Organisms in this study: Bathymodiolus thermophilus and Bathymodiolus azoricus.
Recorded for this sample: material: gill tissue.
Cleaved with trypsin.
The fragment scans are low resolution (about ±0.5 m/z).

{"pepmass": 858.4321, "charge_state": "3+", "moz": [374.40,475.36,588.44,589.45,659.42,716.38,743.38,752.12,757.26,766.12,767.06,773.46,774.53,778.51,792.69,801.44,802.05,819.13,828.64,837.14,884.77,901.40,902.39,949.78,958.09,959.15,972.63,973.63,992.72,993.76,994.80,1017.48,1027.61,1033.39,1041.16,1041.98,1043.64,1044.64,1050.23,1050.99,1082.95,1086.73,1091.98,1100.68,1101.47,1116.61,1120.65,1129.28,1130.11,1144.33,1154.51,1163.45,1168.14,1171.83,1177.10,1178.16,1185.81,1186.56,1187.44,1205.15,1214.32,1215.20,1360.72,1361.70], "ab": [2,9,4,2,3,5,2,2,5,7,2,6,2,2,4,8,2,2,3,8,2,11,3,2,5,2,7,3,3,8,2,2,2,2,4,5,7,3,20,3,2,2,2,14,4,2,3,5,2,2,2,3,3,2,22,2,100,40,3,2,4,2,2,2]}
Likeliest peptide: TDASTNANNKVDAEVAAQNAITGIGK - 99%
Modifications: none
Formula: C105H177N33O42
Theoretical neutral mass: 2572.2729 Da
Precursor error: +0.6 ppm
Explained intensity: 63%
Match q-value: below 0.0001
Residues whose order the peaks leave open: T1-N6, A7-K10, D12-E14
Ions assigned: y5 = 475.36, y6 = 588.44, y6 13C = 589.45, y7 = 659.42, b14 2+ = 716.38, b15 2+ = 766.12, y8 = 773.46, y8 13C = 774.53, b16 2+ = 801.44, b17 2+ = 837.14, b18 2+ or y9 = 901.40, b19 2+ = 958.09, y10 = 972.63, y10 13C = 973.63, y20 2+ = 992.72, b20 2+ = 993.76, b10 = 1017.48, y11 = 1043.64, y11 13C = 1044.64, b21 2+ = 1050.23, b22 2+ = 1100.68, b11 = 1116.61, b23 2+ = 1129.28, b24 2+ = 1185.81, b25-H2O 2+ = 1205.15, b25 2+ = 1214.32